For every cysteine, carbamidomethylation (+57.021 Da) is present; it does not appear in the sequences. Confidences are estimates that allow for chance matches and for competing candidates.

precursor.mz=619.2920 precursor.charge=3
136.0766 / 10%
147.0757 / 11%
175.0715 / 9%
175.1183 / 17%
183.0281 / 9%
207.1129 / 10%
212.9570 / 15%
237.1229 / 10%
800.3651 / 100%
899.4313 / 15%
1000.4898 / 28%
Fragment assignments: 175.1183 [y1 +R] | 800.3651 [y6] | 899.4313 [y7 +V] | 1000.4898 [y8 +T] | 175.0715 [b2 +SS] | 147.0757 [a2] | 136.0766 [Y immonium]
Shortlist: {"SSFTYAGAATVPEFHDR": "90%"}
Modified residues: none
Calculated monoisotopic mass: 1854.8537 Da
Error: +0.3 ppm
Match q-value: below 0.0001
Precursor neutral mass: 1854.854 Da
Order not fixed by the main ion series: F3-A9, P12-D16

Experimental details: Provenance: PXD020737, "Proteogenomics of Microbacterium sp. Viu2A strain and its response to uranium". Species: Microbacterium sp. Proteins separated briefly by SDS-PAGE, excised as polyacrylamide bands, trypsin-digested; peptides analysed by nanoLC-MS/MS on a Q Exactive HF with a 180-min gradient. Sample conditions: strain: Viu2A. The digest was prepared with trypsin. Source instrument: Q Exactive HF.